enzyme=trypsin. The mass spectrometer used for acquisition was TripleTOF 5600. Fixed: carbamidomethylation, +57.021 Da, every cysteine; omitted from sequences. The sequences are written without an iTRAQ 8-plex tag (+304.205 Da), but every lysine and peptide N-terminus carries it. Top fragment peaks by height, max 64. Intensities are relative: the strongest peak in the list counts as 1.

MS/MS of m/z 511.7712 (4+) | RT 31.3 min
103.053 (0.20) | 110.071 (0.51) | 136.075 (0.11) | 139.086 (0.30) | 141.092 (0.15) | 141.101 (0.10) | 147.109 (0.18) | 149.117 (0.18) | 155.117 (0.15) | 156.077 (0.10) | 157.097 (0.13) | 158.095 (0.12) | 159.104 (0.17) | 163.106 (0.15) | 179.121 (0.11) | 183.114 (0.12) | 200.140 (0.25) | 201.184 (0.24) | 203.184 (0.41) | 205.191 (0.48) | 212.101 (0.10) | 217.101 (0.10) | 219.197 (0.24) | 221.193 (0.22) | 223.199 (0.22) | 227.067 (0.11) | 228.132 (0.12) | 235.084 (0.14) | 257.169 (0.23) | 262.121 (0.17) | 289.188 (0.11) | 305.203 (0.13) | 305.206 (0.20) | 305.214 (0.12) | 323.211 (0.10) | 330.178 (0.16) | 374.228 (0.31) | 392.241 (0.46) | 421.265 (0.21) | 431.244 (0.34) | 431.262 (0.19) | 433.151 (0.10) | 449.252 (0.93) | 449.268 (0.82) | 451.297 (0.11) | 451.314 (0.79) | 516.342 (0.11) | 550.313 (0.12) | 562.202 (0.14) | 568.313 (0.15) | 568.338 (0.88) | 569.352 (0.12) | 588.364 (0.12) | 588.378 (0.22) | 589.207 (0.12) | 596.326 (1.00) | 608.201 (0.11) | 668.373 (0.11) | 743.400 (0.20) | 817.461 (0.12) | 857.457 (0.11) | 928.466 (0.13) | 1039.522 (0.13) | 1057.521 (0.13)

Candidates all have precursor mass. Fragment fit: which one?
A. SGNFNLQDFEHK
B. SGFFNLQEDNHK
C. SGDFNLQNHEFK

Option: B; peptide: SGFFNLQEDNHK. Matched ions (b and y): 4 for A, 8 for B and 3 for C.

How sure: 0.99
Assigned peaks:
ion	m/z
b3	596.326
a3	568.338
b2	449.268
y1	451.314
Imm-H	110.071
b1	392.241
y2	588.378
a2	421.265
b4	743.400
b2-H2O	431.262
y5-H2O	928.466
y6-NH3	1057.521
intact tag	305.214
y4	817.461
b5	857.457